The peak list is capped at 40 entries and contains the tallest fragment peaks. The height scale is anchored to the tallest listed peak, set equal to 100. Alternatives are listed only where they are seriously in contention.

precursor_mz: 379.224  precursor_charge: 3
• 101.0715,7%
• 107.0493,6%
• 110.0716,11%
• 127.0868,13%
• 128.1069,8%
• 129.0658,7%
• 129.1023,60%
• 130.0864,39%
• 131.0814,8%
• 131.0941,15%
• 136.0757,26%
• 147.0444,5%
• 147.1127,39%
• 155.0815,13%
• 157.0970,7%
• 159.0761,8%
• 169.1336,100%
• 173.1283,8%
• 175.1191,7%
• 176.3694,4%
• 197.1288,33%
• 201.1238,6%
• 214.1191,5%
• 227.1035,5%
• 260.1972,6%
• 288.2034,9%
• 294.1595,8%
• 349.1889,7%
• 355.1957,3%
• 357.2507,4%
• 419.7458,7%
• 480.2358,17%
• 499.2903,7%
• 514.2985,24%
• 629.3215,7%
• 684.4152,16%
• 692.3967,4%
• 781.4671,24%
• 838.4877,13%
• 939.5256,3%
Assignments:
147.1127: y1+
260.1972: y2+
357.2507: y3+
684.4152: y6+
781.4671: y7+
838.4877: y8+
419.7458: y8++
939.5256: y9+
197.1288: b2+
355.1957: b4+
129.1023: y1-H2O+
130.0864: y1-NH3+
169.1336: a2+
127.0868: internal-GP-CO
131.0814: internal-TG-CO
155.0815: internal-GP
159.0761: internal-TG
173.1283: internal-VT-CO
201.1238: internal-VT
Interpretation: PVTGPGNRPLK
Match confidence: 99%
Backbone bonds with an ion: 7 of 10 | Protein match: DNA-directed RNA polymerase subunit beta' (rpoC, P37871) | Location: 304-314 | Organism: Bacillus subtilis | Precursor neutral mass: 1134.650 Da | Residues the ladder does not order: P1-V2, G6-R8

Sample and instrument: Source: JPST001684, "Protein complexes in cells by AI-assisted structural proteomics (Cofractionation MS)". The sample was sourced from Bacillus subtilis subsp. subtilis str. 168. B. subtilis 168 cells crosslinked in cell with DSSO or untreated, lysed, native size-exclusion co-fractionation, trypsin digestion, C18 cleanup; label-free LC-MS/MS on Q Exactive HF with Ultimate 3000, 90 min gradient; MaxQuant peak lists. Experimental condition: strain: 168. Proteolysis: trypsin.